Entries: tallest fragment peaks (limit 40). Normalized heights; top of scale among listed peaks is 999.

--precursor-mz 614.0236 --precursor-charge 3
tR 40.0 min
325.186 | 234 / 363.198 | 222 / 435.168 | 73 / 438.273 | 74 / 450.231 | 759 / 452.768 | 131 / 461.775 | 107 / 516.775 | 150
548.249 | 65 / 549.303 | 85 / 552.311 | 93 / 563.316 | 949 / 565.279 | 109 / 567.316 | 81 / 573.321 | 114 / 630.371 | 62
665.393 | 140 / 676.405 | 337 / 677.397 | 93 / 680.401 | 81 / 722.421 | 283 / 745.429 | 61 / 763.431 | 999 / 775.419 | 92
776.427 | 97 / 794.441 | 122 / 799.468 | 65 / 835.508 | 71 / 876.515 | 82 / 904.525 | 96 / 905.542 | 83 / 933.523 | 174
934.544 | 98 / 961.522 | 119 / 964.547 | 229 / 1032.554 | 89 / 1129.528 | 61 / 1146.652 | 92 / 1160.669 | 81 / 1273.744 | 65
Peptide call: EIPQVLGGLGISILSTSR [0.99]
Elemental formula: C81H142N22O26
Mass error: +1.3 ppm
Matched intensity: 71%
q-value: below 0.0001
From protein: Small ribosomal subunit protein uS8 (rpsH, Q1D761)
Neutral mass: 1839.049 Da
Annotated peaks:
- 325.186: int(PQV)
- 363.198: y3
- 438.273: int(IPQV)
- 450.231: y4
- 549.303: b5-H2O
- 552.311: int(PQVLGG)
- 563.316: y5
- 567.316: b5
- 676.405: y6
- 680.401: b6
- 745.429: y7-H2O
- 763.431: y7
- 776.427: b8-H2O
- 794.441: b8
- 799.468: y16²⁺
- 876.515: y8
- 933.523: y9
- 964.547: b10
- 1146.652: b12-H2O
- 1160.669: y12
- 1273.744: y13

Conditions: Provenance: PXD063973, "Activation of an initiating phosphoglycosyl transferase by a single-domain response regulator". Sample organism: Myxococcus xanthus DK 1622. Conditions of this sample: strain: DK1622 background; material: cells. Protease: trypsin. The peptide ions were fragmented by HCD; the mass spectrometer was Orbitrap Exploris 480.